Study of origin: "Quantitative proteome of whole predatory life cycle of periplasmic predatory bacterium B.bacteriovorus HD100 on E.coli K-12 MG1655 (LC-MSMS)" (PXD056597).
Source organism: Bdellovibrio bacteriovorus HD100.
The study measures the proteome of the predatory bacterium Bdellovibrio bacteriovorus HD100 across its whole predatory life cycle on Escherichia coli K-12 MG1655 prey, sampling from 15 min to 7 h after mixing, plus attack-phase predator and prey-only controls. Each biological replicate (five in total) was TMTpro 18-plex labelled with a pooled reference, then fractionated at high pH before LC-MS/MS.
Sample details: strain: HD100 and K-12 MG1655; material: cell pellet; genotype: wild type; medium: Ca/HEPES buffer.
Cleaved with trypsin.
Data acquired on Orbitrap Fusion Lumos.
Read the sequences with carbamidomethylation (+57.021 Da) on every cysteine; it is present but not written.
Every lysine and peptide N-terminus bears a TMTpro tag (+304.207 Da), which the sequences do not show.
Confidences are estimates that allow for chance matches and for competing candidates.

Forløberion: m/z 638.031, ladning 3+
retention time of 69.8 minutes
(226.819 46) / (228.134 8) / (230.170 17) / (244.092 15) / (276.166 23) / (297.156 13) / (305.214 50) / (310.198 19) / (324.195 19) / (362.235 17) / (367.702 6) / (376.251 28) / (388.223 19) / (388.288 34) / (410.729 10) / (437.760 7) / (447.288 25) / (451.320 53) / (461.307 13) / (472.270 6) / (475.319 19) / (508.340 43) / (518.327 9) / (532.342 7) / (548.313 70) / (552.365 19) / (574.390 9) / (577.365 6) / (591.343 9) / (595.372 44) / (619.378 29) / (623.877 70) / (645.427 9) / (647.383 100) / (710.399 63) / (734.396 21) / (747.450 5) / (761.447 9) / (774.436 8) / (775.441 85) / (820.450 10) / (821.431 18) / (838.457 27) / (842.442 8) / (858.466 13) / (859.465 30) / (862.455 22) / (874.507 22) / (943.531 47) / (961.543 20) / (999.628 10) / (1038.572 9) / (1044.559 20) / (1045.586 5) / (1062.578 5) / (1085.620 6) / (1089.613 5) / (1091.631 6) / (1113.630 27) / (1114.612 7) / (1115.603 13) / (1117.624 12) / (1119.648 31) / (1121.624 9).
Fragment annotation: 451.32 y1 +K | 508.34 y2 +G | 595.37 y3 +S | 710.40 y4 +D | 838.46 y5 +Q | 1038.57 y7 +SI | 362.24 b1 +G | 548.31 b2 +W | 647.38 b3 +V | 775.44 b4 +Q | 874.51 b5 +V | 961.54 b6 +S | 577.37 y3-H2O | 820.45 y5-H2O | 821.43 y5-NH3 | 410.73 y5-H2O²⁺ | 943.53 b6-H2O | 747.45 a4 | 228.13 int. VQ | 244.09 int. QD | 305.21 whole tag
Ranking:
1. GWVQVSIQDSGK: 99%
Modified residues: only the fixed ones
Formula: C73[13C]14H140N18[15N]4O25
Explained intensity: 50%
Bond coverage: 11 of 11
Species: Bdellovibrio bacteriovorus
Order not fixed by the main ion series: none